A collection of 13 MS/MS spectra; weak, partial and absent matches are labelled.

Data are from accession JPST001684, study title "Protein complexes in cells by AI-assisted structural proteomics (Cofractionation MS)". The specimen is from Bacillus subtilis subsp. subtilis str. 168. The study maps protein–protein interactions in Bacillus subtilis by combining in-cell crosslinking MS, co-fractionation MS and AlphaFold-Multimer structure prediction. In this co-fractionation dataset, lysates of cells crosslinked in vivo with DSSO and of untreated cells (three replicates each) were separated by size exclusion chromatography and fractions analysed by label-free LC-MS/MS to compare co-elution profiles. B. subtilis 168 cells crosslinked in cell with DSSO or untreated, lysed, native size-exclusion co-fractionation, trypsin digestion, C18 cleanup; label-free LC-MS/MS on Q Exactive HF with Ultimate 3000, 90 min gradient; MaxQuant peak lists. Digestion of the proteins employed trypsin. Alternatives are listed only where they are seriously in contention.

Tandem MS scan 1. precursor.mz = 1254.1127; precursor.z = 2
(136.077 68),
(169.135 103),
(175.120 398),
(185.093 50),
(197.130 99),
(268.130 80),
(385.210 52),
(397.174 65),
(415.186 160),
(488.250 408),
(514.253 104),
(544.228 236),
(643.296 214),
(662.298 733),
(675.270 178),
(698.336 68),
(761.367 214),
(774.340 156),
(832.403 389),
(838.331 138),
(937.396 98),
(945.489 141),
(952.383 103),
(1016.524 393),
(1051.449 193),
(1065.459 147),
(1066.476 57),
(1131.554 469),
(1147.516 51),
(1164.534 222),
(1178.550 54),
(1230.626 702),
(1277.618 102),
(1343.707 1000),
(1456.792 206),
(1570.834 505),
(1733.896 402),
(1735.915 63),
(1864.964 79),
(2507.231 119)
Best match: VPSTEEMYNIIVDALAVC[+71.0371]PTDR - fairly confident, 90%
Taxon: Bacillus subtilis
Ion assignments:
175.120 y1+
488.250 y4+
662.298 y5+
761.367 y6+
832.403 y7+
945.489 y8+
1016.524 y9+
1131.554 y10+
1230.626 y11+
1343.707 y12+
1456.792 y13+
1570.834 y14+
1733.896 y15+
197.130 b2+
385.210 b4+
514.253 b5+
643.296 b6+
774.340 b7+
937.396 b8+
1051.449 b9+
1164.534 b10+
1277.618 b11+
1147.516 b10-NH3+
169.135 a2+
2507.231 prec+
185.093 int(PS)
415.186 int(PSTE)
544.228 int(PSTEE)
675.270 int(PSTEEM)
136.077 immonium Y

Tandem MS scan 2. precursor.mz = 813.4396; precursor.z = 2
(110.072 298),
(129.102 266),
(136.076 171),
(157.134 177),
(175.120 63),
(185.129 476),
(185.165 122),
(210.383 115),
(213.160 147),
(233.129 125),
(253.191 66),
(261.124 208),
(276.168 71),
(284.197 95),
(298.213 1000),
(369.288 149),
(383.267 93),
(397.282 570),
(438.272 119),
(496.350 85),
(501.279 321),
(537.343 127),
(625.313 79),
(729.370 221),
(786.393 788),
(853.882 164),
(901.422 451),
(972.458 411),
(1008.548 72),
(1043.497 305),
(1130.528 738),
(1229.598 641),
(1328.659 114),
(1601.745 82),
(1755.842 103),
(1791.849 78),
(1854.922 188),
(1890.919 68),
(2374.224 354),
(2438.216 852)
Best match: AIIVKEDPFQYFR - fairly confident, 90%
Modified residues: none
Taxon: Bacillus subtilis
Order taken from the database: A1-I2, K5-E6, D7-F12
Ion assignments:
175.120 y1+
972.458 y7+
1229.598 y9+
1328.659 y10+
185.129 b2+
298.213 b3+
397.282 b4+
157.134 a2+
369.288 a4+
136.076 immonium Y

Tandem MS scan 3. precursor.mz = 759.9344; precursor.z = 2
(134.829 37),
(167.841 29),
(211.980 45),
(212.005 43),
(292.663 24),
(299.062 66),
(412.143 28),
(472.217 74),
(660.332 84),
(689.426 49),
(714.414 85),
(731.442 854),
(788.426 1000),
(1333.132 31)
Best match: ITAQAFRDVIEKK - tentative, 60%; or none of these - tentative, 40%
Ion assignments:
731.442 y6+
788.426 b7+
714.414 y6-NH3+

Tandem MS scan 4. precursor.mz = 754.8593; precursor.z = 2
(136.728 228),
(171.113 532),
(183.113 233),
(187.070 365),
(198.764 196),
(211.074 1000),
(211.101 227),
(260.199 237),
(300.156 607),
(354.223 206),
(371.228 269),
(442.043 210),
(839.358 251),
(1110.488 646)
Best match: IGEVDYDEQAELK - fairly confident, 90%
Modified residues: none
Taxon: Bacillus subtilis
Order taken from the database: I1-G2, D5-E11, L12-K13
Ion assignments:
260.199 y2+
1110.488 y9+
171.113 b2+
300.156 b3+
371.228 y3-H2O+
187.070 int(GE)

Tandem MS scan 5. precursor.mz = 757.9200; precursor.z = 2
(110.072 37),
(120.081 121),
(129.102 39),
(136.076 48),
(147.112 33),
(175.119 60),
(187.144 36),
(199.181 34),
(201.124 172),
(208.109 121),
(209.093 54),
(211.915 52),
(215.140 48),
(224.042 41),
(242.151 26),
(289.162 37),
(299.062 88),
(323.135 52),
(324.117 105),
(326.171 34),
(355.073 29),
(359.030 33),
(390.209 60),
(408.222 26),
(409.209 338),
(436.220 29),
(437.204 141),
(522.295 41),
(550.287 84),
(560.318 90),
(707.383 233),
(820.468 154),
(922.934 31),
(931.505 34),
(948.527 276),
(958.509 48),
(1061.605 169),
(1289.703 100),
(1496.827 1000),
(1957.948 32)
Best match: QPDIIQIFGITGGR - confident, 99%
Modified residues: none
Taxon: Bacillus subtilis
Order taken from the database: Q1-I4, G9-I10
Ion assignments:
175.119 y1+
289.162 y3+
390.209 y4+
560.318 y6+
707.383 y7+
820.468 y8+
948.527 y9+
1061.605 y10+
931.505 y9-NH3+
208.109 b2-H2O+
209.093 b2-NH3+
323.135 b3-H2O+
324.117 b3-NH3+
436.220 b4-H2O+
437.204 b4-NH3+
550.287 b5-NH3+
187.144 int(IT-CO)
215.140 int(IT)
242.151 int(IQ)
326.171 int(PDI)
120.081 immonium F

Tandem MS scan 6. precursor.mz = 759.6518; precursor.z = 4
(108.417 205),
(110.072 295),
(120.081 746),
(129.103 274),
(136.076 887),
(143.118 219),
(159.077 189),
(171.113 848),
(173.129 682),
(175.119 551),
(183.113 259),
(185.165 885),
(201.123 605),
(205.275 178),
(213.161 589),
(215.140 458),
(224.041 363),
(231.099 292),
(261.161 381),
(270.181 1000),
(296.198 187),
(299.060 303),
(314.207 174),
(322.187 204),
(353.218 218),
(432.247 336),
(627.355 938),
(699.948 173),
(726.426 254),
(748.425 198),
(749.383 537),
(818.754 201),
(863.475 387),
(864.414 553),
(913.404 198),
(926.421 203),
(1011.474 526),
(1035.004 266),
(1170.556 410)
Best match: IGVLTVLNGTTDEETAKDIAMHVAAVNPR - fairly confident, 90%
Modified residues: none
Taxon: Bacillus subtilis
Order taken from the database: I1-G2, L4-L7, N8-M21, A24-P28
Ion assignments:
175.119 y1+
627.355 y6+
726.426 y7+
863.475 y8+
432.247 y8++
1170.556 y22++
171.113 b2+
270.181 b3+
143.118 a2+
296.198 int(VLT-H2O)
314.207 int(VLT)
110.072 immonium H

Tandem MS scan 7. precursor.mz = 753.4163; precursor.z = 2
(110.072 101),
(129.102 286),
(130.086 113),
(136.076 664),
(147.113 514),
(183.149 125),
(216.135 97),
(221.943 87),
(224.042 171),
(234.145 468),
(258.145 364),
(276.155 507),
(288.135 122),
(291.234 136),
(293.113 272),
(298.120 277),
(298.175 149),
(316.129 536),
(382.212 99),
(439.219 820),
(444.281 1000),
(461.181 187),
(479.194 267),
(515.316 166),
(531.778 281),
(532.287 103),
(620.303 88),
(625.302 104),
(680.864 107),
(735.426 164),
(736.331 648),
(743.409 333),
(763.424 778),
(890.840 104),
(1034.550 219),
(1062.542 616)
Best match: RTGTPIHPMAPLSK - fairly confident, 90%
Modified residues: none
Taxon: Bacillus subtilis
Order taken from the database: R1-H7, P8-M9, P11-L12
Ion assignments:
147.113 y1+
234.145 y2+
444.281 y4+
515.316 y5+
743.409 y7+
763.424 b7+
382.212 b7++
1062.542 b10+
531.778 b10++
129.102 y1-H2O+
130.086 y1-NH3+
216.135 y2-H2O+
735.426 a7+
1034.550 a10+
298.175 int(PLS)
110.072 immonium H

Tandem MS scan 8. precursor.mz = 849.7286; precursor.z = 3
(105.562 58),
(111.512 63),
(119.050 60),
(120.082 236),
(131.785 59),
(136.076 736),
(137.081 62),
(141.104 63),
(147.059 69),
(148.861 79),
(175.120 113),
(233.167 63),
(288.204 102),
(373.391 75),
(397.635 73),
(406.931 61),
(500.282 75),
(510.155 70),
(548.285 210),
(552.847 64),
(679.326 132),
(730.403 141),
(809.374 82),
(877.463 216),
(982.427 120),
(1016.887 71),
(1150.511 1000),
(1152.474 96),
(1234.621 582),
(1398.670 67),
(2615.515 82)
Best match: RLTMLDFLEDYPAC[+71.0371]EMPFER - fairly confident, 90%
Taxon: Bacillus subtilis
Ion assignments:
175.120 y1+
548.285 y4+
679.326 y5+
982.427 y7+
1150.511 y9+
730.403 b6+
877.463 b7+
1234.621 b10+
120.082 immonium F
136.076 immonium Y
137.081 immonium Y M+1

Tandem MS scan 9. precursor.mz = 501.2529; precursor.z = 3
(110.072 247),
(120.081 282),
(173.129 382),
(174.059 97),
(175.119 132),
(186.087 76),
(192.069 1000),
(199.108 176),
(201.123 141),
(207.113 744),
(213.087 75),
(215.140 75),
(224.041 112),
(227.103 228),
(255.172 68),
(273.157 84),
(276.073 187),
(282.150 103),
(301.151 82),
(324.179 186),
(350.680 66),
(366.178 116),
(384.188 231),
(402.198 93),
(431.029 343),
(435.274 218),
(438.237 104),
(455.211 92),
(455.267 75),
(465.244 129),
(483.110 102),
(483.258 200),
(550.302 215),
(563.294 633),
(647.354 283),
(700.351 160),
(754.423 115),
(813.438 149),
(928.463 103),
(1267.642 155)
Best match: SFPEIDLHPQYR - confident, 99%
Modified residues: none
Taxon: Bacillus subtilis
Order taken from the database: S1-F2, P3-I5, P9-Y11
Ion assignments:
175.119 y1+
563.294 y4+
282.150 y4++
700.351 y5+
350.680 y5++
813.438 y6+
928.463 y7+
1267.642 y10+
207.113 a2+
366.178 int(DLH)
455.211 int(PEID)
110.072 immonium H
120.081 immonium F

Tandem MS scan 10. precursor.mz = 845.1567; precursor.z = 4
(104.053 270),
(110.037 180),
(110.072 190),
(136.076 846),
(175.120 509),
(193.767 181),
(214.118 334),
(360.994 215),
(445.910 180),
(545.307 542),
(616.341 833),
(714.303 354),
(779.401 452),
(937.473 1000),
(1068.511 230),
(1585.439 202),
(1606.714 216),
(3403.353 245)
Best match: VNLIGEHTDYNGGHVFPC[+71.0371]ALTMGTYAAVAER - tentative, 60%; or none of these - tentative, 40%
Ion assignments:
175.120 y1+
545.307 y5+
616.341 y6+
779.401 y7+
937.473 y9+
1068.511 y10+
214.118 b2+
104.053 immonium M
110.072 immonium H
136.076 immonium Y

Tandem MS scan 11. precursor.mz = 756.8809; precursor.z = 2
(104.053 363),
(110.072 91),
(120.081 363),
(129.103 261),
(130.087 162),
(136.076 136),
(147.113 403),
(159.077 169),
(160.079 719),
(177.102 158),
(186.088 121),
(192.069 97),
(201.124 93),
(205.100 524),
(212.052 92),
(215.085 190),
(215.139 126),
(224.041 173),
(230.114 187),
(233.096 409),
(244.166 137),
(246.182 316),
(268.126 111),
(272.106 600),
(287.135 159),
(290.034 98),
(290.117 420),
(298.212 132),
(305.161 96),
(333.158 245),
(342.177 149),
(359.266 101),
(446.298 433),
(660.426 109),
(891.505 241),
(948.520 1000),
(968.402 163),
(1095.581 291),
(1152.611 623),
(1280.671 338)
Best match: MTGAGFGGC[+71.0371]TISIVK - fairly confident, 90%
Taxon: Bacillus subtilis
Ion assignments:
147.113 y1+
246.182 y2+
359.266 y3+
446.298 y4+
660.426 y6+
891.505 y8+
948.520 y9+
1095.581 y10+
1152.611 y11+
1280.671 y13+
233.096 b2+
290.117 b3+
129.103 y1-H2O+
130.087 y1-NH3+
215.085 b2-H2O+
272.106 b3-H2O+
205.100 a2+
159.077 int(TG)
186.088 int(GAG)
201.124 int(IS)
215.139 int(TI)
230.114 int(TGA)
287.135 int(TGAG)
333.158 int(GAGF)
104.053 immonium M
120.081 immonium F

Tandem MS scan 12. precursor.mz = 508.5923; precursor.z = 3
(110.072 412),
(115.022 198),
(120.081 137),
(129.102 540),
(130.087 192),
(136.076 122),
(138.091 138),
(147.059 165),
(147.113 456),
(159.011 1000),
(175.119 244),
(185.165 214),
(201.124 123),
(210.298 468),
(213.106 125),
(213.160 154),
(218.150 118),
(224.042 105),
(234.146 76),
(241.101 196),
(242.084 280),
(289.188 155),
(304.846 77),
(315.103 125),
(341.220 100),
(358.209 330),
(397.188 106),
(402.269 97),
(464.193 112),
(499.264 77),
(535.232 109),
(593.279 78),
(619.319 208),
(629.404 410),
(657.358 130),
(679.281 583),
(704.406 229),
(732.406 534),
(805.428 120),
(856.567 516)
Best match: YREGLLIGSAC[+71.0371]DR - fairly confident, 90%
Taxon: Bacillus subtilis
Ion assignments:
175.119 y1+
464.193 y3+
535.232 y4+
679.281 y6+
619.319 b5+
732.406 b6+
704.406 a6+
136.076 immonium Y

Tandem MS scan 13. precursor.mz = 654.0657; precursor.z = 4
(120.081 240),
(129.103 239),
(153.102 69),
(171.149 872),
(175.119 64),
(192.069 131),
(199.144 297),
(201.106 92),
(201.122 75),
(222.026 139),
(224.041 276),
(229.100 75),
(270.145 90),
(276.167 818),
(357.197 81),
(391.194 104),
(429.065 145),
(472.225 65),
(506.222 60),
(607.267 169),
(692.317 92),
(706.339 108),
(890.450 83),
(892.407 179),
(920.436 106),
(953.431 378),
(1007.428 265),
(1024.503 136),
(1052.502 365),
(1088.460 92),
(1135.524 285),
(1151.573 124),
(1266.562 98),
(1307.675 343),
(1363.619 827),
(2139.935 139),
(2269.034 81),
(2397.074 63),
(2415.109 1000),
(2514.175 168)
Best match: VVFC[+71.0371]RVDFNVPMKDGEVTDDTR - fairly confident, 90%
Taxon: Bacillus subtilis
Ion assignments:
175.119 y1+
276.167 y2+
391.194 y3+
506.222 y4+
607.267 y5+
706.339 y6+
892.407 y8+
1007.428 y9+
1135.524 y10+
1266.562 y11+
1363.619 y12+
2415.109 y20+
2514.175 y21+
199.144 b2+
890.450 b7+
1151.573 b9+
171.149 a2+
201.106 int(PM-CO)
201.122 int(VT)
229.100 int(PM)
357.197 int(PMK)
472.225 int(PMKD)
120.081 immonium F